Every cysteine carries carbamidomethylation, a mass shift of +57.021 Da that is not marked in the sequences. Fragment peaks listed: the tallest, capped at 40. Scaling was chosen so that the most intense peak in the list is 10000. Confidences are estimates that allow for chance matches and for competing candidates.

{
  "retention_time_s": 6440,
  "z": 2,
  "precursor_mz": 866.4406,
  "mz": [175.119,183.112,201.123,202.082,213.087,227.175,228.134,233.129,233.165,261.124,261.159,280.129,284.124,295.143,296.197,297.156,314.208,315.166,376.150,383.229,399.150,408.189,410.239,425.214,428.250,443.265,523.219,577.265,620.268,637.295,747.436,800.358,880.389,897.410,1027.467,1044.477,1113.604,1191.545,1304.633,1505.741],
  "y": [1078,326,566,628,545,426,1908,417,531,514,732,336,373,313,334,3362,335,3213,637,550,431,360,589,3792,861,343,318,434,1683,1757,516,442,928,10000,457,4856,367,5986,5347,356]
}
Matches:
  INSILFFPYPDYSR - 99%
Modified residues: none
Molecular formula: C84H118N18O22
Calculated mass: 1730.8668 Da
Precursor error: -0.1 ppm
Matched intensity: 93%
Backbone bonds with an ion: 10 of 13
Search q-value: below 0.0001
Residues the ladder does not order: I1-N2, P10-D11, Y12-S13
Assignments:
y1	175.119
y3	425.214
y5	637.295
y6	800.358
y7	897.410
y8	1044.477
y9	1191.545
y10	1304.633
b2	228.134
b3	315.166
b4	428.250
y3-NH3	408.189
y4-NH3	523.219
y5-NH3	620.268
y7-NH3	880.389
b3-H2O	297.156
b4-H2O	410.239
SI-H2O internal	183.112
SI internal	201.123
NS internal	202.082
PD internal	213.087
IL internal	227.175
PY-CO internal	233.129
LF-CO internal	233.165
PY internal	261.124
LF internal	261.159
FF internal	295.143
SIL-H2O internal	296.197
SIL internal	314.208
YPD internal	376.150

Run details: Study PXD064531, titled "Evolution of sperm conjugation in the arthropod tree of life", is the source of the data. Sample conditions: organism: Cuerna striata; material: spermatostyles (pooled from several males); extract: SDS-PAGE gel slice, in-gel tryptic digest; fraction: gel slice 2. The protease used was trypsin. The instrument in this experiment was Orbitrap Fusion Lumos.